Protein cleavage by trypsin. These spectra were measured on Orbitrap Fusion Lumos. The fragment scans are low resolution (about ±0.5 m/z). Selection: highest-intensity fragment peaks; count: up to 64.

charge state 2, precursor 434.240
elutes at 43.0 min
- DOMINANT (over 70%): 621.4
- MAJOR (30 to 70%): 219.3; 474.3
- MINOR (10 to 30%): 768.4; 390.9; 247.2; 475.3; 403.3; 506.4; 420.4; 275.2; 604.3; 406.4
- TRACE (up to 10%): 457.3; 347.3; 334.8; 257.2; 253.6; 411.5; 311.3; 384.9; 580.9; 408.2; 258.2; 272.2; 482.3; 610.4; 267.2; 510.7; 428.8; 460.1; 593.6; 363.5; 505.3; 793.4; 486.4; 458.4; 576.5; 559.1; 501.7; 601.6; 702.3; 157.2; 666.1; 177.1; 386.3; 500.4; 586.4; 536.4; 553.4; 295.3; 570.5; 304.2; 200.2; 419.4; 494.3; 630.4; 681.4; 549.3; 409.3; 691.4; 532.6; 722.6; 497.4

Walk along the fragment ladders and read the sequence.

Precursor m/z = 434.240, charge = 2+, neutral mass = 866.465 Da.

From the C-terminus, the y series, with water plus one proton (19.018) as its origin:
y2 275.2: +256.2 = a mass that would fit K/Q + K/Q
y3 403.3: +128.1 = K/Q
y4 474.3: +71.0 = A
y5 621.4: +147.1 = F
y6 768.4: +147.0 = F
Spacing between the final y ion and MH+: 99.1 = V

Combined: VFFA(K/Q)<gap 256.2>. These steps give only the mass of each gap.

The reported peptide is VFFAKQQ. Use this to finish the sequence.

QQ accounts for the 256.2 gap (calc. 256.117).
Total: 866.465 Da calculated, 866.465 Da from the precursor.

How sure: secure
Peak labels: 219.3 a2, 247.2 b2, 257.2 y2-H2O, 275.2 y2, 386.3 y3-NH3, 403.3 y3, 457.3 y4-NH3, 474.3 y4, 576.5 b5-NH3, 604.3 y5-NH3, 621.4 y5, 768.4 y6